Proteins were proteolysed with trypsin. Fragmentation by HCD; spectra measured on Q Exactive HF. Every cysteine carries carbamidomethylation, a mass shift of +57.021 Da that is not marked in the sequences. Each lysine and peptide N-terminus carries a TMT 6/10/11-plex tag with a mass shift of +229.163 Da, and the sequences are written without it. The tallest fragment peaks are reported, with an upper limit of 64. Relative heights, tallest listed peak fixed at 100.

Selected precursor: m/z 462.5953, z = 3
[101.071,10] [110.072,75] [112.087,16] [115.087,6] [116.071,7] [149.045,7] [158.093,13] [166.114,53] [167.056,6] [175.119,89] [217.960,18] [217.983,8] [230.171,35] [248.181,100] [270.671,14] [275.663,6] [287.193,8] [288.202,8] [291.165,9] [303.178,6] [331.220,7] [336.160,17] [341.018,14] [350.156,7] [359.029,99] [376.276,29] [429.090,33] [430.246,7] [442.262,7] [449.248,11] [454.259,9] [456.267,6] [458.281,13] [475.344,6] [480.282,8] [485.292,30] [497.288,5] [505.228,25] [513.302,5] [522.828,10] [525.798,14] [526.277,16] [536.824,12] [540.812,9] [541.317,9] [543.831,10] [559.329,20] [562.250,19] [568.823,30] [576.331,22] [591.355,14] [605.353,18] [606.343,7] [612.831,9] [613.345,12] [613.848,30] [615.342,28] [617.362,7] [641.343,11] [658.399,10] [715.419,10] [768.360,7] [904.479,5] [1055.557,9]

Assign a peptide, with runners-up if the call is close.
1. VETVGQPDRR | 0.99

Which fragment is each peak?
y1 = 175.119, y2^2+ = 166.114, whole tag = 230.171, b3 = 559.329, y4-17 = 526.277, R-17 immonium = 112.087, y1-17 = 158.093, b2 = 458.281, b5 = 715.419, Q immonium = 101.071, b4 = 658.399, b8 = 1055.557, b3-18 = 541.317, y2 = 331.220

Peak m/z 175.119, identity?
The ion y1 gives the peak at m/z 175.119; it corresponds to the last residue (R), charge 1+.

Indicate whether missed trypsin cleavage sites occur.
1 in total, after R9.